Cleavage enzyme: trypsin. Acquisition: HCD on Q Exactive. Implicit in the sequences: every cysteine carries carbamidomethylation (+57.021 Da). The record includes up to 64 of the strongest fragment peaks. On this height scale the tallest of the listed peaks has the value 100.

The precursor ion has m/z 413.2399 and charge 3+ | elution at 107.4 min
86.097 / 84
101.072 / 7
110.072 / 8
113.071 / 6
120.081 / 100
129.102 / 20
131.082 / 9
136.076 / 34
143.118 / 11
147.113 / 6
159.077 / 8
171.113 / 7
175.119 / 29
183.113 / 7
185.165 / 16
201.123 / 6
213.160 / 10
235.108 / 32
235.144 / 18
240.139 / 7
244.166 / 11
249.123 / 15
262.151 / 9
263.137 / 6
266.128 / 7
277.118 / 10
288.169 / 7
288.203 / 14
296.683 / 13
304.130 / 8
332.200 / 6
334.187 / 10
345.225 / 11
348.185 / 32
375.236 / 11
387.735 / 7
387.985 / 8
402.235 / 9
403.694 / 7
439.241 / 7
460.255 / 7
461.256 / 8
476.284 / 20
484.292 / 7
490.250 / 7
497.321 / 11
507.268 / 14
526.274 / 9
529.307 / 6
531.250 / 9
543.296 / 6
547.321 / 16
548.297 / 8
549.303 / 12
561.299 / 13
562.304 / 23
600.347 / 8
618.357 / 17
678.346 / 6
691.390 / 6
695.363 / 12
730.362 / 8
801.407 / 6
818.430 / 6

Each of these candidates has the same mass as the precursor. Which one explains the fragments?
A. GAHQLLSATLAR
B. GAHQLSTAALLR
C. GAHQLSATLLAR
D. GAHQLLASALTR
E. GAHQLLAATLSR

The answer is GAHQLLAATLSR, option E. Number of matched b and y ions: 4 for A, 4 for B, 3 for C, 6 for D and 9 for E.

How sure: 99%
Fragment matches: 86.097 L/I immonium, 101.072 a2, 110.072 H immonium, 175.119 y1, 262.151 y2, 266.128 b3, 375.236 y3, 476.284 y4, 507.268 b5, 529.307 y5-H2O, 547.321 y5, 600.347 y6-H2O, 618.357 y6, 691.390 b7